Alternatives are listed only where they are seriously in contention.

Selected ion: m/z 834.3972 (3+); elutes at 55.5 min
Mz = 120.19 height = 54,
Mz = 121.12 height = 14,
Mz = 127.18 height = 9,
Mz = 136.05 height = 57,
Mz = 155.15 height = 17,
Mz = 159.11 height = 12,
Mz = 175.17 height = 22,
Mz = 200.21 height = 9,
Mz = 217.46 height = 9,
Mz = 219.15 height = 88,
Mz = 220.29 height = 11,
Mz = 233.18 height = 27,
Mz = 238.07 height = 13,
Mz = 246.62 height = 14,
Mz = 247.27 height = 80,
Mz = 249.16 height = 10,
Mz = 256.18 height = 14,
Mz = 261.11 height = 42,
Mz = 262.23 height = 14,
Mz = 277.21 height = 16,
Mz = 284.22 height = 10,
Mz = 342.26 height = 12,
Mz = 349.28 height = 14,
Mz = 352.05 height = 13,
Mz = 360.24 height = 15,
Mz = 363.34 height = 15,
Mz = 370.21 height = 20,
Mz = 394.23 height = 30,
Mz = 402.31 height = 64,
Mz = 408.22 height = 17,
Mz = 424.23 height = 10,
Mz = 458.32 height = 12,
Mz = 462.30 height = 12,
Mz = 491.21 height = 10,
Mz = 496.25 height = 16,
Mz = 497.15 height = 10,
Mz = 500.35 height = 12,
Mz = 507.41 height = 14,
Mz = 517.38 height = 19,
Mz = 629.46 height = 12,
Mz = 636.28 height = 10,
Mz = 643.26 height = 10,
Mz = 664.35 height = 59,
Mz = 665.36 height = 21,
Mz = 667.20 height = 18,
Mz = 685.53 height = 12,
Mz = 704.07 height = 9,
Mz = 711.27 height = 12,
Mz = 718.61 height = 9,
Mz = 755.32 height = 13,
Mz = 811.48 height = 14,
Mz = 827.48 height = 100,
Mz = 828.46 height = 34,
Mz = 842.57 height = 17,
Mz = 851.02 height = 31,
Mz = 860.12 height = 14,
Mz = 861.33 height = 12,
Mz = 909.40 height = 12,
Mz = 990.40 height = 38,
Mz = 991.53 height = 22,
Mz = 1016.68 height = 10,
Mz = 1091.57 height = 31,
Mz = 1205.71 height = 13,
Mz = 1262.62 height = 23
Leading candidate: FVFLFEPGTNSGNTYYFDNLR 0.99
PTMs: none
Formula: C118H161N27O34
Theoretical neutral mass: 2500.1699 Da
Error: -0.1 ppm
Bond coverage: 14 of 20
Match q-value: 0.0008
Order taken from the database: F1-V2, F5-E6, G8-S11, N19-L20
Peak identities: immonium F (120.19) | immonium Y (136.05) | y1 (175.17) | a2 (219.15) | b2 (247.27) | b3 (394.23) | y3 (402.31) | b4 (507.41) | y4 (517.38) | y5 (664.35) | y5 iso1 (665.36) | y14 2+ (811.48) | y6 (827.48) | y6 iso1 (828.46) | y15-H2O 2+ (851.02) | y15 2+ (860.12) | y7 (990.40) | y7 iso1 (991.53) | y8 (1091.57) | y9 (1205.71) | y10 (1262.62)

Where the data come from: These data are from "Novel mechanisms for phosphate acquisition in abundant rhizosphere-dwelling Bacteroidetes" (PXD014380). Species of origin: Flavobacterium sp. 316. Sample conditions: strain: DSM2064 (UW101); treatment: phosphate replete; dose: 1.4 mM KH2PO4; medium: Minimal A medium with glucose. Protein digestion was performed with trypsin. The instrument was Orbitrap Fusion ETD. Expect fragment mass errors of up to 0.5 m/z.